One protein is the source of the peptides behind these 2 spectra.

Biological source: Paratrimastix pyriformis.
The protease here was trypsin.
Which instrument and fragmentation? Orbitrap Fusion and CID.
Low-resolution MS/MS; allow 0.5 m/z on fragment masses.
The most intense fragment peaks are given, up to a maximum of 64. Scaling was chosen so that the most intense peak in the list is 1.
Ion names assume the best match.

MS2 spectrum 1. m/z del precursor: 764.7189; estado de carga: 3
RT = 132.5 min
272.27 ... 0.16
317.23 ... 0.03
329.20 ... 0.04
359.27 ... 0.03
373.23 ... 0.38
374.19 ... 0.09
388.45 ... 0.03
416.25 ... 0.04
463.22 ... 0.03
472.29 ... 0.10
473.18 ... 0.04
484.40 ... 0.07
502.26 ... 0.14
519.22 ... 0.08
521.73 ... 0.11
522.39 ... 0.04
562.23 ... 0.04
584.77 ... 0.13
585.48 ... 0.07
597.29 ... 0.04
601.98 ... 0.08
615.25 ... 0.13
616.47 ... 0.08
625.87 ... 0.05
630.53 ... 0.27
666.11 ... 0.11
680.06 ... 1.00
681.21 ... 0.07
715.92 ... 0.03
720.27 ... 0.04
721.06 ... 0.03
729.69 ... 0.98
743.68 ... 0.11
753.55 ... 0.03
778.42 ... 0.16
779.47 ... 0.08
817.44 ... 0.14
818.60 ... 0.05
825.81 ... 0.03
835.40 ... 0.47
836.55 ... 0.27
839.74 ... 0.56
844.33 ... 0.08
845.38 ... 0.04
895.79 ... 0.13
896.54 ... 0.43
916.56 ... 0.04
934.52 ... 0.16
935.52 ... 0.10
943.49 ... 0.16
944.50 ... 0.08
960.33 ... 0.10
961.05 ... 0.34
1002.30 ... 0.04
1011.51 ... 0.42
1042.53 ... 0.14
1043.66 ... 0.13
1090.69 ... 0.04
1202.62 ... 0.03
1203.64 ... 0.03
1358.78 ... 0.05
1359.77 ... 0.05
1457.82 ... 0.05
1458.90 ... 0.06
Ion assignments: 680.06 is b10++, 729.69 is b11++, 839.74 is b13++, 835.40 is y7, 373.23 is y3, 630.53 is b9++, 836.55 is y7 13C, 934.52 is y8, 778.42 is y6, 272.27 is y2, 943.49 is b6, 502.26 is y4, 1042.53 is b7, 817.44 is y7-H2O, 615.25 is y5, 895.79 is b14++, 521.73 is b7++, 960.33 is b15++, 935.52 is y8 13C, 472.29 is b6++, 374.19 is y3 13C, 944.50 is b6 13C, 601.98 is b8++, 519.22 is b2, 779.47 is y6 13C, 844.33 is b5, 625.87 is y11++, 1358.78 is b10, 818.60 is y7-H2O 13C, 1359.77 is b10 13C, 1457.82 is b11, 845.38 is b5 13C, 916.56 is y8-H2O, 1090.69 is y10, 597.29 is y5-H2O, 1202.62 is b8, 715.92 is y13-H2O++, 359.27 is b1
Peptide: [TMT6plex]-EC[Carbamidomethyl]PPMVVC[Carbamidomethyl]GVVGYIETPR [0.99]

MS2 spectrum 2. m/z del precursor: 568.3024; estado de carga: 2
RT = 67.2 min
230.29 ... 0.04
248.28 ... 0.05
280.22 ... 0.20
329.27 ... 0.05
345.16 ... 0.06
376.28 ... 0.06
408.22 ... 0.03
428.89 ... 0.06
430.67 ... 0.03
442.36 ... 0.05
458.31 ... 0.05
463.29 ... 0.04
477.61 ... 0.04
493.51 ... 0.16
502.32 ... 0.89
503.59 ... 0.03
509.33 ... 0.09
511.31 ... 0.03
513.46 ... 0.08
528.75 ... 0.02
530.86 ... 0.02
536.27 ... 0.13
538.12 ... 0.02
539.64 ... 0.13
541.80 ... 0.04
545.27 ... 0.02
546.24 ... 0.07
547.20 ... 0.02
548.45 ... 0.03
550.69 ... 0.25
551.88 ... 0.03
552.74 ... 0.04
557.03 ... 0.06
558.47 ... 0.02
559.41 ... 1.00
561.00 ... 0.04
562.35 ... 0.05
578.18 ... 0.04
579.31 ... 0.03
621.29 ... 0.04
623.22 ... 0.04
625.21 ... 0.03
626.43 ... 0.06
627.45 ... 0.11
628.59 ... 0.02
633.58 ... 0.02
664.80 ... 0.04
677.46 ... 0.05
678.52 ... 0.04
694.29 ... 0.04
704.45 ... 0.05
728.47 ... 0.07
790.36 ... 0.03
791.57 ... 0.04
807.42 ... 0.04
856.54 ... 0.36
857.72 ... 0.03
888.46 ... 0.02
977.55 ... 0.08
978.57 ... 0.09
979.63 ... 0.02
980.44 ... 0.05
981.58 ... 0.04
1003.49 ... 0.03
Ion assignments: 559.41 is precursor-H2O++, 856.54 is b6, 280.22 is y2, 627.45 is b4, 509.33 is y4, 513.46 is b3, 728.47 is b5, 442.36 is b2, 329.27 is b1, 623.22 is y5, 694.29 is y6, 807.42 is y7, 408.22 is y3, 1003.49 is b7, 790.36 is y7-NH3, 857.72 is b6 13C, 628.59 is b4 13C
Peptide: [TMT6plex]-VLANTQM[Oxidation]N [0.99]

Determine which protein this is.
60S ribosomal protein L3 (PAPYR_9099, A0ABQ8UBZ4).

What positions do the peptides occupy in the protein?
ECPPMVVCGVVGYIETPR (78-95), VLANTQMN (155-162).

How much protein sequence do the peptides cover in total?
They cover 26 of 390 residues (7%).